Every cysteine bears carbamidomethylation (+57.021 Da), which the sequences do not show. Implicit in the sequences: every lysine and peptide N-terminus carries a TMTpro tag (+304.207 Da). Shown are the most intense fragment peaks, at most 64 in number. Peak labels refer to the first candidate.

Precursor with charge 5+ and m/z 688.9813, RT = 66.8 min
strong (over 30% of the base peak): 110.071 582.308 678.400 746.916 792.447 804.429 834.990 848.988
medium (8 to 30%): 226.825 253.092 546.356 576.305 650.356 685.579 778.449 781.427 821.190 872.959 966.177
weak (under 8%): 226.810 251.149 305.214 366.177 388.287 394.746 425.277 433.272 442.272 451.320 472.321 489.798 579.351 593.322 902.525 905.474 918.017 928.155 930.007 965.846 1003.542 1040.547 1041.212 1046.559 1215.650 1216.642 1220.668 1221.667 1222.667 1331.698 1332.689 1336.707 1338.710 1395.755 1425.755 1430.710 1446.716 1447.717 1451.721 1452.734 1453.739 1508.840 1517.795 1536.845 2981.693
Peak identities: 425.277 y4 2+, 489.798 y5 2+ +E, 1221.667 y7 +NE, 746.916 y10 2+ +GLT, 804.429 y11 2+ +N[Deamidated], 872.959 y12 2+ +H, 582.308 y12 3+, 928.155 y21 3+, 965.846 y22 3+ +L, 433.272 b1 +Q, 546.356 b2 +I, 902.525 b5 +LEN, 579.351 b7 2+ +VR, 678.400 b9 2+ +PT, 792.447 b11 2+ +PM, 848.988 b12 2+ +I, 650.356 b14 3+ +HN[Deamidated], 1003.542 b15 2+ +G, 685.579 precursor-NH3 5+, 251.149 internal IH, 253.092 internal HN[Deamidated], 366.177 internal IHN[Deamidated], 110.071 Imm-H, 305.214 whole tag, 966.177 y22 3+ isotope, 1222.667 y7 isotope
Match: QILENVRPTPMIHN[Deamidated]GLTNEEKIER
Est. probability: 95%
Monoisotopic mass: 3439.8743 Da | Mass error: -1.2 ppm | Share of listed intensity explained: 71% | Bonds covered: 14 of 23 | Species: Bdellovibrio bacteriovorus

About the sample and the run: Protease for the digest: trypsin. Instrument: Orbitrap Fusion Lumos.